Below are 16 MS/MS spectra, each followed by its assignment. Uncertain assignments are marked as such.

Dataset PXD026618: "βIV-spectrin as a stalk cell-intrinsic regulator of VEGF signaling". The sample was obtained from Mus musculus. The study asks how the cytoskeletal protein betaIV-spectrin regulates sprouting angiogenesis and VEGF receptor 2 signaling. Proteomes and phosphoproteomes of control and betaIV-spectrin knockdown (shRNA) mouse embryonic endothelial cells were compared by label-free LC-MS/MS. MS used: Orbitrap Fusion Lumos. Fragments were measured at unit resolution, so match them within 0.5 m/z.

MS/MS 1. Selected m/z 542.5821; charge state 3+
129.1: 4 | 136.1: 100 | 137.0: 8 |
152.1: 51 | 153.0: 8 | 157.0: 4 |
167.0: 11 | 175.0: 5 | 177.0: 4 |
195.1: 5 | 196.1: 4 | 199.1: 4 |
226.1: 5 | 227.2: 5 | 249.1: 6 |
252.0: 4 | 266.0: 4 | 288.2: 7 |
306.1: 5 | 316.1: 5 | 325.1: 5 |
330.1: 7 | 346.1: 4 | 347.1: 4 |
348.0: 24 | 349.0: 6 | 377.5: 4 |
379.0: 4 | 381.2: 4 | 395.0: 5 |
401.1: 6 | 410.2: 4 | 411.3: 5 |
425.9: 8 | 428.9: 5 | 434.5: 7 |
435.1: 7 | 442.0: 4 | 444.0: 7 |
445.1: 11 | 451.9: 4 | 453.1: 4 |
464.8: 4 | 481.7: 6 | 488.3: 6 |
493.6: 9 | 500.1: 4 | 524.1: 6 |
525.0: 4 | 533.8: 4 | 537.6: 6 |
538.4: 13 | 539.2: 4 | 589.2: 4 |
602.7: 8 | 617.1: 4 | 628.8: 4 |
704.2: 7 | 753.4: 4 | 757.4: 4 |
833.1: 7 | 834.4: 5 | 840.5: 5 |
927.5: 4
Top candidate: SS(+79.97)PAEFSSSQHLLR
Confidence: favoured
Lower-ranked matches: S(+79.97)SPAEFSSSQHLLR - outside chance
Organism: Mus musculus
Fragment annotation for the leading candidate: {"y1 +R": 175.0, "y2 +L": 288.2, "y3 +L": 401.1, "y4 +H": 538.4, "y6 +SQ": 753.4, "y7 +S": 840.5, "y8 +S": 927.5, "y10²⁺ +EF": 602.7, "y11³⁺ +A": 425.9, "b4-H3PO4": 325.1, "y4 isotope": 539.2}

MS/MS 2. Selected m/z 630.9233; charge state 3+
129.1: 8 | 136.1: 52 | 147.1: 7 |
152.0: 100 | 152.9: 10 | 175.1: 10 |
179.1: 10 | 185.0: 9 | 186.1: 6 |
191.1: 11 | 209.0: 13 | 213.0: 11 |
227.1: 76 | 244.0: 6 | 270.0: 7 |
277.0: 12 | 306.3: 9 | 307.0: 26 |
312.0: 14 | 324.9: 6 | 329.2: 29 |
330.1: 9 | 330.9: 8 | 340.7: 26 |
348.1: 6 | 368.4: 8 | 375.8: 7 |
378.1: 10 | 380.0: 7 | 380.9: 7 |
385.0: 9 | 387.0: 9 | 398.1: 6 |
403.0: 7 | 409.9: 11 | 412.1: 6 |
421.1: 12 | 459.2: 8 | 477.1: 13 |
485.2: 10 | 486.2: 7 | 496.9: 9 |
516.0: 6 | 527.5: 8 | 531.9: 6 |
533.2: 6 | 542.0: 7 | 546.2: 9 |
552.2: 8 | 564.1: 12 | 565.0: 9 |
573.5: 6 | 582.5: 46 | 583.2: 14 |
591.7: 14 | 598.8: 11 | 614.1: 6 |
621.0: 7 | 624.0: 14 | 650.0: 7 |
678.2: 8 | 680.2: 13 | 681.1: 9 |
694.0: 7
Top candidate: no peptide assigned

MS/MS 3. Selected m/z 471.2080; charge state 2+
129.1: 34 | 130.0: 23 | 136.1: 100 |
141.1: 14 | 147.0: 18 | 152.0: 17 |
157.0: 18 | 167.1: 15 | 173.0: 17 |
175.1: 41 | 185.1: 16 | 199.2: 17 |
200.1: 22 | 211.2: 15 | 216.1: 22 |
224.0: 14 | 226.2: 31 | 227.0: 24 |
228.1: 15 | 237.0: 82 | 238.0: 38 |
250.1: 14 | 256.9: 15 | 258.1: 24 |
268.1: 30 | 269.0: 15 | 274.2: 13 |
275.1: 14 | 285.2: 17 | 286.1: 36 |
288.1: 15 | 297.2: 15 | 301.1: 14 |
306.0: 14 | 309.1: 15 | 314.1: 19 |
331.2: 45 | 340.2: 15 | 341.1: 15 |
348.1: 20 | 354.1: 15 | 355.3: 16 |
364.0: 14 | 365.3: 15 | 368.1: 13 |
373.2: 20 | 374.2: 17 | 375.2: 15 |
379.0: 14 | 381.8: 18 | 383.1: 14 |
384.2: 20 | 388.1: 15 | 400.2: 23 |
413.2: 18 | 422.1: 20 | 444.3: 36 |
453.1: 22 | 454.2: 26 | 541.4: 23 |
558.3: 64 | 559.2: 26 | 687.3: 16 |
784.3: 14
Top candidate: SS(+79.97)ENLGVR
Confidence: uncertain
Lower-ranked matches: S(+79.97)SENLGVR - uncertain
Organism: Mus musculus
Fragment annotation for the leading candidate: {"y1 +R": 175.1, "y2 +V": 274.2, "y3 +G": 331.2, "y4 +L": 444.3, "y5 +N": 558.3, "y6 +E": 687.3, "b3 +SS(+79.97)E": 384.2, "b2-H3PO4": 157.0, "b2-H2O": 237.0, "b3-H3PO4": 286.1, "b4-H3PO4": 400.2, "y5 isotope": 559.2}

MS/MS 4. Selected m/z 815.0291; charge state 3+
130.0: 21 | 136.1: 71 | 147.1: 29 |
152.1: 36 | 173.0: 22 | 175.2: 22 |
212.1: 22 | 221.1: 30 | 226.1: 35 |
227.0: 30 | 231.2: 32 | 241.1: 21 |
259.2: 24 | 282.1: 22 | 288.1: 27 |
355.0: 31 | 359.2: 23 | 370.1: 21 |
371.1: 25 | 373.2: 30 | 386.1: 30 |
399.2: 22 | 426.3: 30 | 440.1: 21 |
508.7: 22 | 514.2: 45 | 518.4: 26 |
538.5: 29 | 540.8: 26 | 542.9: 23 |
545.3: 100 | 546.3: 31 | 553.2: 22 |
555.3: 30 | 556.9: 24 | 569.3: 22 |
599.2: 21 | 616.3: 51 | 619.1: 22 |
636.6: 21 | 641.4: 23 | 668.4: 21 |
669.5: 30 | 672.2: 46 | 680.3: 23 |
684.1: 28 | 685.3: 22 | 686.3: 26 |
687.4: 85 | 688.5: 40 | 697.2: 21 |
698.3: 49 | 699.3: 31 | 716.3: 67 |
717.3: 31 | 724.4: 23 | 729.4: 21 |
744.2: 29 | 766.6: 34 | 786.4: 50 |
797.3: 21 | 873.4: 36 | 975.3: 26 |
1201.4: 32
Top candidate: GDSEEVSGAEEEVAT(+79.97)SVAAPTTVK
Confidence: uncertain
Lower-ranked matches: GDSEEVS(+79.97)GAEEEVATSVAAPTTVK - outside chance; GDS(+79.97)EEVSGAEEEVATSVAAPTTVK - outside chance; GDSEEVSGAEEEVATS(+79.97)VAAPTTVK - outside chance
Organism: Mus musculus
Fragment annotation for the leading candidate: {"y1 +K": 147.1, "y5": 545.3, "y6 +A": 616.3, "y7 +A": 687.4, "y8 +V": 786.4, "y9 +S": 873.4, "b2 +GD": 173.0, "y1-NH3": 130.0, "y11-H3PO4²⁺": 514.2, "y13-H2O²⁺": 668.4, "b4-H2O": 371.1, "b6-H2O": 599.2, "b14-H2O²⁺ or b7-H2O": 686.3, "y5 isotope": 546.3, "y7 isotope": 688.5}

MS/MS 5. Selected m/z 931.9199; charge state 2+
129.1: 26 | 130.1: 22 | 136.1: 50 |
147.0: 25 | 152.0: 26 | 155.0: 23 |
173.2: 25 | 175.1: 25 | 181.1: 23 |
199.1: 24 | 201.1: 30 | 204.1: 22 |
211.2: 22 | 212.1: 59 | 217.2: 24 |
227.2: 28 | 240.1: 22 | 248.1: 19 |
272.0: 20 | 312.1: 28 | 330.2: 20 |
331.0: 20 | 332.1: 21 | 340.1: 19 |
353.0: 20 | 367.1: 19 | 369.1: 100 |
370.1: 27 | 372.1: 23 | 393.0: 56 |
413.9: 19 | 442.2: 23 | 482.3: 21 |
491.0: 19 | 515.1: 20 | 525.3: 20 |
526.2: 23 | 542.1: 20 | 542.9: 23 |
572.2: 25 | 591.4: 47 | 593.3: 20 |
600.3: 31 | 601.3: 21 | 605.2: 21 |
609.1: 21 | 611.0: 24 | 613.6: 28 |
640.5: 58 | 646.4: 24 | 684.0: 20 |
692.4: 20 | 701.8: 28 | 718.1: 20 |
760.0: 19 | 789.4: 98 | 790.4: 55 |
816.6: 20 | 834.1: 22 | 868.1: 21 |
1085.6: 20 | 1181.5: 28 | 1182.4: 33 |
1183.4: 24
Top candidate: TS(+79.97)ISDPPES(+79.97)PPLLPPR
Confidence: outside chance
Lower-ranked matches: TSIS(+79.97)DPPES(+79.97)PPLLPPR - outside chance; T(+79.97)SISDPPES(+79.97)PPLLPPR - outside chance
Organism: Mus musculus
Fragment annotation for the leading candidate: {"y1 +R": 175.1, "y2 +P": 272.0, "y3 +P": 369.1, "y4 +L": 482.3, "y6 +PL": 692.4, "y7 +P": 789.4, "y9 +ES(+79.97)": 1085.6, "y10 +P": 1182.4, "y11²⁺ +P": 640.5, "y11-H3PO4": 1181.5, "y11-H3PO4²⁺": 591.4, "y3 isotope": 370.1, "y7 isotope": 790.4, "y10 isotope": 1183.4}

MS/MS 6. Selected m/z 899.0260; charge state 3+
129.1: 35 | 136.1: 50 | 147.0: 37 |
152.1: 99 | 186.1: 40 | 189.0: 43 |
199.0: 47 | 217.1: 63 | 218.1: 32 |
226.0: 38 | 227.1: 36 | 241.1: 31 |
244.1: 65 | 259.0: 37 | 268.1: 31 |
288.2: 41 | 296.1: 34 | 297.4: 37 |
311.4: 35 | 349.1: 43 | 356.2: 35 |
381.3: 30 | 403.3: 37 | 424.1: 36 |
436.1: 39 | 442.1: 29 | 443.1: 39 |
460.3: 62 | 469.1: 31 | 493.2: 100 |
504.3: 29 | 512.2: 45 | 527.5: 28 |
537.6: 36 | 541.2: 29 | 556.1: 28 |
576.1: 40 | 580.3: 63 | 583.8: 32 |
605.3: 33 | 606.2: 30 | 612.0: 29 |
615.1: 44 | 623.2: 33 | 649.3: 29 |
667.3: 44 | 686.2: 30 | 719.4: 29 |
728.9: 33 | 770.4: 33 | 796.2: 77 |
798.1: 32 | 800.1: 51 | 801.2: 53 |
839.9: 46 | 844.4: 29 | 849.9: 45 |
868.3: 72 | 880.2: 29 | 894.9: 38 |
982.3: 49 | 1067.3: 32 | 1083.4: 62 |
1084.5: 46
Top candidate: not identified

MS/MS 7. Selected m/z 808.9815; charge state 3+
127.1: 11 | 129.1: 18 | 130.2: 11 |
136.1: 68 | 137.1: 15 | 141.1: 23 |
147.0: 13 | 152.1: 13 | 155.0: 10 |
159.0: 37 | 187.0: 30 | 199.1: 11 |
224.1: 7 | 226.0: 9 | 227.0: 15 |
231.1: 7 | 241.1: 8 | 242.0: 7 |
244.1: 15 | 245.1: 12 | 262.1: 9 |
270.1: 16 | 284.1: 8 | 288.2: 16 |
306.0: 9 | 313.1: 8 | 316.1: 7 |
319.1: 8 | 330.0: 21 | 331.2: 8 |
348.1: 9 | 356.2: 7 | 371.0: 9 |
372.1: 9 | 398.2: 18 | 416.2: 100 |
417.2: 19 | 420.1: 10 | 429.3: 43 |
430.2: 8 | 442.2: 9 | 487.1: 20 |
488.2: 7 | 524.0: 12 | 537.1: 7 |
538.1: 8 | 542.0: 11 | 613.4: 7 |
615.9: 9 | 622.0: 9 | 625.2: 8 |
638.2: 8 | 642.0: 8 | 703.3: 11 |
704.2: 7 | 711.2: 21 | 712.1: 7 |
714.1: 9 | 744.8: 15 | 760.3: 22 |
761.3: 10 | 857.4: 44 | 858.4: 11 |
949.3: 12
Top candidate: GEEDGPEERSGDET(+79.97)PGSEAPGDK
Confidence: uncertain
Lower-ranked matches: GEEDGPEERS(+79.97)GDETPGSEAPGDK - uncertain
Organism: Mus musculus
Fragment annotation for the leading candidate: {"y1 +K": 147.0, "y2 +D": 262.1, "y3 +G": 319.1, "y4 +P": 416.2, "y5 +A": 487.1, "y7 +SE": 703.3, "y8 +G": 760.3, "y9 +P": 857.4, "y9²⁺": 429.3, "y12²⁺ +DET(+79.97)": 642.0, "b2 +GE": 187.0, "b3 +E": 316.1, "y1-H2O": 129.1, "a2": 159.0, "a3": 288.2, "y2-H2O or y5²⁺": 244.1, "b7 or y14²⁺": 714.1, "y4 isotope": 417.2, "y8 isotope": 761.3, "y9 isotope": 858.4}

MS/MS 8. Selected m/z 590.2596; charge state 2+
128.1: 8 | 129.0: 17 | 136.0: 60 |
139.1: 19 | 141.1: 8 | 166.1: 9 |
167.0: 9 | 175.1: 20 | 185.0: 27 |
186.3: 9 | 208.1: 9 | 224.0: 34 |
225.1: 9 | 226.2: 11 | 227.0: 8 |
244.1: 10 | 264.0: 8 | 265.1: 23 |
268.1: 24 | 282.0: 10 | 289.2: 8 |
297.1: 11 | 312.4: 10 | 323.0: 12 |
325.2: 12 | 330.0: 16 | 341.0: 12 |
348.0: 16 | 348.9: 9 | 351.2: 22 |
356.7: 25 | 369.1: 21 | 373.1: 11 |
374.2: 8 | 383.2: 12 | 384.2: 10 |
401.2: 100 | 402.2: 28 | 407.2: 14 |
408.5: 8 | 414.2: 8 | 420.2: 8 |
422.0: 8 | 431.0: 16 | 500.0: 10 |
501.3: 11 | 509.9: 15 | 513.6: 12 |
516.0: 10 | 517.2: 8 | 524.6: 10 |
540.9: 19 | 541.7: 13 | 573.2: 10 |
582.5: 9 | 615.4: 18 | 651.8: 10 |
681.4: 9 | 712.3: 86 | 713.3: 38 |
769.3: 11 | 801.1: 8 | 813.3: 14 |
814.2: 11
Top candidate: no confident match

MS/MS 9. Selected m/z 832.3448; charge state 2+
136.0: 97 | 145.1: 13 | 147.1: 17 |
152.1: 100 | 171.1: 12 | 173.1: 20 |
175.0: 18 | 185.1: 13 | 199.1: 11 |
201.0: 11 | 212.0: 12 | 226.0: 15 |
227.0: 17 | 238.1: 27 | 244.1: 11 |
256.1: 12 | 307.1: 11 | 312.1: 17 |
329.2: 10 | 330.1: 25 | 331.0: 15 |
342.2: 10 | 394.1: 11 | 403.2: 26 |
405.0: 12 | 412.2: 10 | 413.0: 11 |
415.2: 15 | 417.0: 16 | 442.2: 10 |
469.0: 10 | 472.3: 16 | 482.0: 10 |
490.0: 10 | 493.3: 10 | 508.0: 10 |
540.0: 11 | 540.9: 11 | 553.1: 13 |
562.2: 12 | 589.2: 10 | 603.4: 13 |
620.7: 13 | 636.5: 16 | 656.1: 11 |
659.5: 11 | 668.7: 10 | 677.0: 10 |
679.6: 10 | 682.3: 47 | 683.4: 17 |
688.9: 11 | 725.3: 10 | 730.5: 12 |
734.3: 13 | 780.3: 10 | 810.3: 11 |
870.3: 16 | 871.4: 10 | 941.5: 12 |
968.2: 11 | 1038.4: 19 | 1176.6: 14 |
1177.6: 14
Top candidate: TATSS(+79.97)PASTPLS(+79.97)PMR
Confidence: favoured
Lower-ranked matches: TATS(+79.97)SPASTPLS(+79.97)PMR - outside chance; TAT(+79.97)SSPASTPLS(+79.97)PMR - outside chance
Organism: Mus musculus
Fragment annotation for the leading candidate: {"y1 +R": 175.0, "y3 +PM": 403.2, "y6 +PLS(+79.97)": 780.3, "b2 +TA": 173.1, "y4-H3PO4": 472.3, "y4-NH3": 553.1, "y6-H3PO4": 682.3, "y8-H3PO4": 870.3, "y9-H3PO4": 941.5, "y10-H3PO4": 1038.4, "b3-H2O": 256.1, "a2": 145.1, "y8-H3PO4 isotope": 871.4}

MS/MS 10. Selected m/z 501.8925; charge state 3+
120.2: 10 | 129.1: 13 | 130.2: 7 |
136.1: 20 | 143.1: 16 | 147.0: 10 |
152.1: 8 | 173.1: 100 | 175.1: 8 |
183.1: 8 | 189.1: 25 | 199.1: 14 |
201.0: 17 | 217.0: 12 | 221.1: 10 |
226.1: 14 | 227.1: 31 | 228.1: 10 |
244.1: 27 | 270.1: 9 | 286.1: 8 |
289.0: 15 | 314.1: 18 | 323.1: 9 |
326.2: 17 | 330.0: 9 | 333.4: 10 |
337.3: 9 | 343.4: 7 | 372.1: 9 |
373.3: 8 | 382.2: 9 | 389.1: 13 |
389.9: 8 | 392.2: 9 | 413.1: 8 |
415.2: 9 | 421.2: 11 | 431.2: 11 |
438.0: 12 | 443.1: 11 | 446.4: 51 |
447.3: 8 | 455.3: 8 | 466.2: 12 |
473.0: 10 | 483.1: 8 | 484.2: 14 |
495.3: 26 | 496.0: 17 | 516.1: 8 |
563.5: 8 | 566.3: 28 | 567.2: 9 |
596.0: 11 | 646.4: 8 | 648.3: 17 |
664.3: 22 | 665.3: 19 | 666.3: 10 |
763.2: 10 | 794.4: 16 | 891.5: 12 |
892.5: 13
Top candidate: SIS(+79.97)FPEVPRS(+79.97)PK
Confidence: favoured
Lower-ranked matches: S(+79.97)ISFPEVPRS(+79.97)PK - outside chance
Organism: Mus musculus
Fragment annotation for the leading candidate: {"y1 +K": 147.0, "y2 +P": 244.1, "y5 +PRS(+79.97)": 664.3, "y6 +V": 763.2, "y6²⁺": 382.2, "y7 +E": 892.5, "y8²⁺ +P": 495.3, "b2 +SI": 201.0, "y1-H2O": 129.1, "y2-NH3": 227.1, "y5-H3PO4": 566.3, "y5-H2O": 646.4, "b2-H2O": 183.1, "b3-H3PO4": 270.1, "a2": 173.1, "y8-H3PO4²⁺ or y7²⁺": 446.4, "immonium F": 120.2}

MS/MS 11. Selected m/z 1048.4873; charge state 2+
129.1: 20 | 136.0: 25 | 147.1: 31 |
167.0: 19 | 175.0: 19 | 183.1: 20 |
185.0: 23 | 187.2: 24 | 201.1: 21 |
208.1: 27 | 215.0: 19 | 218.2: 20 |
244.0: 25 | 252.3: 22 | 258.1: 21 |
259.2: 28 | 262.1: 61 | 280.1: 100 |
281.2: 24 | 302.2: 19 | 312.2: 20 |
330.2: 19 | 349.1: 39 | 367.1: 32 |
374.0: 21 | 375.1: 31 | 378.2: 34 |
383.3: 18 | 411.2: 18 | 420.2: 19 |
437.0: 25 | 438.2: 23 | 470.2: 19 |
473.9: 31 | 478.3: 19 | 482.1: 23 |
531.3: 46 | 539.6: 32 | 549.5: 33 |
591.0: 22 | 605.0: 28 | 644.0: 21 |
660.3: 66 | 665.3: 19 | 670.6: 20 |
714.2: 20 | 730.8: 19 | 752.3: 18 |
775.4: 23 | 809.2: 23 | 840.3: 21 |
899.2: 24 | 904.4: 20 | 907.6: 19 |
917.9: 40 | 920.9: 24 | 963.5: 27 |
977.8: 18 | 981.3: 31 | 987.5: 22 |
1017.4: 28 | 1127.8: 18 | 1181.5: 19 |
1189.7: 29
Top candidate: S(+79.97)PLSAEELTAIEDEGVLDK
Confidence: probable
Lower-ranked matches: SPLS(+79.97)AEELTAIEDEGVLDK - outside chance
Elemental formula: C86H143N20O38P | Monoisotopic mass: 2094.9610 Da | Backbone bonds with an ion: 11 of 18 | Organism: Mus musculus
Fragment annotation for the leading candidate: {"y1 +K": 147.1, "y2 +D": 262.1, "y3 +L": 375.1, "y5 +GV": 531.3, "y6 +E": 660.3, "y7 +D": 775.4, "y8 +E": 904.4, "y9 +I": 1017.4, "y11 +TA": 1189.7, "b3 +S(+79.97)PL": 378.2, "b6 +SAE": 665.3, "y1-H2O": 129.1, "b2-H3PO4": 167.0, "b3-H3PO4": 280.1, "b4-H3PO4": 367.1, "b10-H3PO4": 981.3}

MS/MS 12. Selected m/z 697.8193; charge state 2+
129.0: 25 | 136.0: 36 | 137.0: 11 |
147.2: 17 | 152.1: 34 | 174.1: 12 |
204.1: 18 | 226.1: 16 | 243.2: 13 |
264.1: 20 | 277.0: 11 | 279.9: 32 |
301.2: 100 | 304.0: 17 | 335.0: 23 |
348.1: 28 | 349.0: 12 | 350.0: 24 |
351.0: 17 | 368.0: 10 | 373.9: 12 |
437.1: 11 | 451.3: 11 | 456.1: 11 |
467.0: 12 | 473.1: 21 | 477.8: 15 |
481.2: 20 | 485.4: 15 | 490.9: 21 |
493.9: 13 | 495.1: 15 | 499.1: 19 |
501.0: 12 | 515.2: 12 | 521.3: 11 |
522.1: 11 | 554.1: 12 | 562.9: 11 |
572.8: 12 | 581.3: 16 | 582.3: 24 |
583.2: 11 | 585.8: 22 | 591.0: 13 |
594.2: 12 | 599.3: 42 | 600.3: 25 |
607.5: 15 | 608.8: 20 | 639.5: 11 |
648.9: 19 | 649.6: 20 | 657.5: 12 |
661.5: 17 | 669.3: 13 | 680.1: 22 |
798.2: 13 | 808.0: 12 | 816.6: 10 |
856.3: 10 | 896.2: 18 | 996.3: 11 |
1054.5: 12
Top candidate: KNS(+79.97)ETGGAAPTPGK
Confidence: probable
Lower-ranked matches: KNSETGGAAPT(+79.97)PGK - outside chance
Elemental formula: C54H92N17O24P | Monoisotopic mass: 1393.6239 Da | Backbone bonds with an ion: 6 of 13 | Organism: Mus musculus
Fragment annotation for the leading candidate: {"y1 +K": 147.2, "y2 +G": 204.1, "y3 +P": 301.2, "y5 +PT": 499.1, "y10": 856.3, "b2 +KN": 243.2, "b9": 896.2, "y1-H2O": 129.0, "y5-H2O": 481.2, "y12-H3PO4": 1054.5, "b2-NH3": 226.1, "b4-NH3": 522.1, "b6-H3PO4": 599.3, "b6-NH3": 680.1, "b9-H3PO4": 798.2, "b11-H3PO4": 996.3, "precursor-H3PO4²⁺": 648.9}

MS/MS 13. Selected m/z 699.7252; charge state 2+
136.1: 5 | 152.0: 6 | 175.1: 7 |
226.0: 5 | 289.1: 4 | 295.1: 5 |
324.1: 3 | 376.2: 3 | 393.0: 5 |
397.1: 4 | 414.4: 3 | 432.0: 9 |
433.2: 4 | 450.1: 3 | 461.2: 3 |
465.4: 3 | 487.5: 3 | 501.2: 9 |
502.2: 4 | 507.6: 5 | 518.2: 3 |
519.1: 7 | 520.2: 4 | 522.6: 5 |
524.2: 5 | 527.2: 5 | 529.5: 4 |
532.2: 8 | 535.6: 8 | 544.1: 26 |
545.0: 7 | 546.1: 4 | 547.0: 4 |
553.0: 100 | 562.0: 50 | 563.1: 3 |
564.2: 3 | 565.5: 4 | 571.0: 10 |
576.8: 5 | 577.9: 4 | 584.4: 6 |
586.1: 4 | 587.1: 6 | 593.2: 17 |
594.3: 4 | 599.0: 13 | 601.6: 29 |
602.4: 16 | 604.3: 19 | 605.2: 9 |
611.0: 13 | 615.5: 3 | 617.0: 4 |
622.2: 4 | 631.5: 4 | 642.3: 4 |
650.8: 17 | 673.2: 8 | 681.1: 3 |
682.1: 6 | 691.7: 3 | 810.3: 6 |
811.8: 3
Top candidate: S(+79.97)RS(+79.97)HS(+79.97)PMSNR
Confidence: secure
Elemental formula: C44H78N19O25P3S | Monoisotopic mass: 1397.4350 Da | Backbone bonds with an ion: 5 of 9 | Organism: Mus musculus
Fragment annotation: {"y1 +R": 175.1, "y2 +N": 289.1, "y3 +S": 376.2, "y5 +PM": 604.3, "b2 +S(+79.97)R": 324.1, "y6-H3PO4": 673.2, "y7-H3PO4": 810.3, "b2-H3PO4": 226.0, "b3-H3PO4": 393.0, "b4-NH3": 611.0, "precursor-H3PO4²⁺": 650.8, "y5 isotope": 605.2}

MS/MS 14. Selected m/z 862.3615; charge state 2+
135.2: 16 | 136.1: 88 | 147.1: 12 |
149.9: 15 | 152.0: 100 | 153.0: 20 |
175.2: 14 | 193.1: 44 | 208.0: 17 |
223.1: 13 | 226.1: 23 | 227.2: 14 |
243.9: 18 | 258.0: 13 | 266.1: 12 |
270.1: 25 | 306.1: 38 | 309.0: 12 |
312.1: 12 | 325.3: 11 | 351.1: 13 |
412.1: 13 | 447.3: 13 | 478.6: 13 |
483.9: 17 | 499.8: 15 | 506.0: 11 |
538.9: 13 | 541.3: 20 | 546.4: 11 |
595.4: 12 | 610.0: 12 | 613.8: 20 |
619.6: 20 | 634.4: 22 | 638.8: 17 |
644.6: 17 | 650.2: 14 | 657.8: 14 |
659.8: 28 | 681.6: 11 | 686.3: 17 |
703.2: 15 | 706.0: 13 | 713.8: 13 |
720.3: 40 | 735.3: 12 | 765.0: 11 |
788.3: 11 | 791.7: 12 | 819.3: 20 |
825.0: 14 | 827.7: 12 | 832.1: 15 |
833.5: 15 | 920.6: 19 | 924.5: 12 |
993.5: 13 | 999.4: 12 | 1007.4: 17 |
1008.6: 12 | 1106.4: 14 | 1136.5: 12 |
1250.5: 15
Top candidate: GYAT(+79.97)DESTVSSVQGSR
Confidence: probable
Lower-ranked matches: GY(+79.97)ATDESTVSSVQGSR - outside chance
Elemental formula: C66H107N20O32P | Monoisotopic mass: 1722.7098 Da | Backbone bonds with an ion: 8 of 15 | Organism: Mus musculus
Fragment annotation for the leading candidate: {"y1 +R": 175.2, "y4 +QGS": 447.3, "y5 +V": 546.4, "y7 +SS": 720.3, "y8 +V": 819.3, "y9 +T": 920.6, "y10 +S": 1007.4, "y11 +E": 1136.5, "b7-H3PO4": 706.0, "a2": 193.1, "y7-NH3 or y14-H3PO4²⁺": 703.2, "immonium Y": 136.1, "y10 isotope": 1008.6}

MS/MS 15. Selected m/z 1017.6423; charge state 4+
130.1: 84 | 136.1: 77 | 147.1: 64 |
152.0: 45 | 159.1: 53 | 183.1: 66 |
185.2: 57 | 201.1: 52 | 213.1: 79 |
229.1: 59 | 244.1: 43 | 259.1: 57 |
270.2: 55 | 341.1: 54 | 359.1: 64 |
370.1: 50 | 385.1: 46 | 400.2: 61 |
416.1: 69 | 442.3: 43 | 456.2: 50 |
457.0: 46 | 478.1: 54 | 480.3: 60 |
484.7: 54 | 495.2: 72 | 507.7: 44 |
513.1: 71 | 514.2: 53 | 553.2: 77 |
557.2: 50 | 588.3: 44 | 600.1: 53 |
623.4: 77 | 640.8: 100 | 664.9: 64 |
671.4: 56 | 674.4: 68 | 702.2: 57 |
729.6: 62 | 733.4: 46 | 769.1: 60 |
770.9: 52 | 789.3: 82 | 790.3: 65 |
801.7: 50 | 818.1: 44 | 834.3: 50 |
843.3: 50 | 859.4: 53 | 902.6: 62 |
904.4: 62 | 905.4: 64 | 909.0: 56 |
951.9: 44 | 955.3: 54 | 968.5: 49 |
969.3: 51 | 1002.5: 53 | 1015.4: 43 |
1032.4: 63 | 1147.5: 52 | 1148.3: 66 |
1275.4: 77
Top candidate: unassigned

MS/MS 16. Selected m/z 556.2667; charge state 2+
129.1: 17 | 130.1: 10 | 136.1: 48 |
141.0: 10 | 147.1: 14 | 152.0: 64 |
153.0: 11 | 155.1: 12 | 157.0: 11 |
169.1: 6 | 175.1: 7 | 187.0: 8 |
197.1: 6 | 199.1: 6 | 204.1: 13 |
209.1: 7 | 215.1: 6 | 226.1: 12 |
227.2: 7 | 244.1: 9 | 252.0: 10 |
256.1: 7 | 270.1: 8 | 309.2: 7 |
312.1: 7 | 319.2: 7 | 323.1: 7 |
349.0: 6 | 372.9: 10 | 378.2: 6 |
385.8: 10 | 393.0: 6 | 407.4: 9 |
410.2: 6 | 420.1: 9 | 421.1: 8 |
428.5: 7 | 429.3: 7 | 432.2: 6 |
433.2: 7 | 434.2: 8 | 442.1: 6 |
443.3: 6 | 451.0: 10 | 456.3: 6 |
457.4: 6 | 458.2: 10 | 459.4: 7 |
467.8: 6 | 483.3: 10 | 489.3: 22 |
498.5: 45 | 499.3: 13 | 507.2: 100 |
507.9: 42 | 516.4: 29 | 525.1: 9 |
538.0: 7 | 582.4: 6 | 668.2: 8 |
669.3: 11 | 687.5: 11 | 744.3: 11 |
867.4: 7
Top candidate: RLS(+79.97)ADGSLGR
Confidence: probable
Elemental formula: C41H75N16O18P | Monoisotopic mass: 1110.5183 Da | Backbone bonds with an ion: 4 of 9 | Organism: Mus musculus
Fragment annotation: {"y1 +R": 175.1, "y4 +SLG": 432.2, "y5 +G": 489.3, "b2 +RL": 270.1, "y1-H2O": 157.0, "y2-NH3": 215.1, "y8-H3PO4": 744.3, "y8-H3PO4²⁺": 372.9, "b2-H2O": 252.0, "b3-NH3": 420.1, "b4-H3PO4": 410.2, "b5-H3PO4": 525.1, "b6-H3PO4": 582.4, "b7-H3PO4": 669.3, "a1": 129.1, "precursor-H3PO4²⁺": 507.2}